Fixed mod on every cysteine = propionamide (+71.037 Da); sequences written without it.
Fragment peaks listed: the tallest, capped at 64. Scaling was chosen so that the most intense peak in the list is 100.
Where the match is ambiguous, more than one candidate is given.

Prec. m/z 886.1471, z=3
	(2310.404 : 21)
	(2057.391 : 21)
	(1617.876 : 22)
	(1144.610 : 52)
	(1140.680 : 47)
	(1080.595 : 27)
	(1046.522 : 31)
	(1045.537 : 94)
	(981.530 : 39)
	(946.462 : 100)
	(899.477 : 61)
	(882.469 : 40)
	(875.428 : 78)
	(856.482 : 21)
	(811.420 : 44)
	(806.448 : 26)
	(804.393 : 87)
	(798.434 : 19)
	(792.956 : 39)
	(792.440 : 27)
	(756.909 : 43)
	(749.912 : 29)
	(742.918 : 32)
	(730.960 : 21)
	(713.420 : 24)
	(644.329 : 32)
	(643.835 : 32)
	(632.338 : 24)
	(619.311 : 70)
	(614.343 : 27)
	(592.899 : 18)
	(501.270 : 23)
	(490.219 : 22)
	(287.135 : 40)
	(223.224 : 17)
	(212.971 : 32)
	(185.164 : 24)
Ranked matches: {"TANLKEEISKGDILVVAAGQPEM[Oxidation]VK": 0.90}
PTMs: oxidation on M23
Molecular formula: C115H198N30O39S
Theoretical neutral mass: 2655.4153 Da
Mass error: +1.6 ppm
Share of listed intensity explained: 54%
Backbone bonds with an ion: 9 of 24
Protein match: C-1-tetrahydrofolate synthase, cytoplasmic (MTHFD1, A4FUD0)
Protein's organism: Bos taurus
Residues whose order the peaks leave open: T1-N3, L4-I8, S9-D12, G19-Q20, P21-K25
Peaks accounted for: y9 at 946.462, y10 at 1045.537, y7 at 804.393, y8 at 875.428, y5 at 619.311, b8 at 899.477, y11 at 1144.610, b14²⁺ at 756.909, b3 at 287.135, b8-NH3 at 882.469, y10-CH4SO at 981.530, b12²⁺ at 643.835, b15²⁺ at 806.448

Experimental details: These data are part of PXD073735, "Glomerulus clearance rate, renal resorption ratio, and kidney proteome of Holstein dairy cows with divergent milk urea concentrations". The sample was taken from Bos taurus. Experimental condition: strain: German Holstein; material: kidney cortex and medulla; medium: total mixed ration, 15% crude protein. Proteins were digested with trypsin. The peptides were measured on Q Exactive HF.